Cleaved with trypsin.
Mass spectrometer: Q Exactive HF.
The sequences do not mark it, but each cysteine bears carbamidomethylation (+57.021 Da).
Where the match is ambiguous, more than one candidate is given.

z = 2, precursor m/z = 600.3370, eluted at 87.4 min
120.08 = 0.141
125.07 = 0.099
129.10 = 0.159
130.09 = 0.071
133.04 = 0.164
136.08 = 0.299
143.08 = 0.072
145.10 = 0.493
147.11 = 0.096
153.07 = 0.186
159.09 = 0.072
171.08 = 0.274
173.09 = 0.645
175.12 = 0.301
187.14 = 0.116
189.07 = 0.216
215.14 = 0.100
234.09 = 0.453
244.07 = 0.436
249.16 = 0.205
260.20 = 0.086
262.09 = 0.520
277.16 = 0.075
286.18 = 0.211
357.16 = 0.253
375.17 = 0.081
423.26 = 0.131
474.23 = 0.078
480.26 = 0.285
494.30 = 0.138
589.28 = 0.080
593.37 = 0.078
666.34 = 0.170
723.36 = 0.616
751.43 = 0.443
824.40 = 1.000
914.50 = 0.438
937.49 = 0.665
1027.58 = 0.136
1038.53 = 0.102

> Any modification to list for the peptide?
Negative.

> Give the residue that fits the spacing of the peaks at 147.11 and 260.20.
They sit 113.09 apart, and that matches leucine or isoleucine (L/I) (residue mass 113.08).

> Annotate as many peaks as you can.
y1 +K at 147.11 | y2 +L at 260.20 | y3 +Y at 423.26 | y4 +A at 494.30 | y5 +V at 593.37 | y7 +GT at 751.43 | y8 +Y at 914.50 | y9 +L at 1027.58 | b2 +TA at 173.09 | b3 +L at 286.18 | y1-H2O at 129.10 | y1-NH3 at 130.09 | a2 at 145.10 | imm Y at 136.08

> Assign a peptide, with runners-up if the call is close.
TALYGTVAYLK
P(correct): 99%
Probable co-eluting peptide: CTITGWGFTR/2 at m/z 599.79, with y1 at 175.12 | b2 at 262.09 | b3 at 375.17 | y4 at 480.26 | y5 at 666.34 | y6 at 723.36 | y7 at 824.40 | y8 at 937.49 | y9 at 1038.53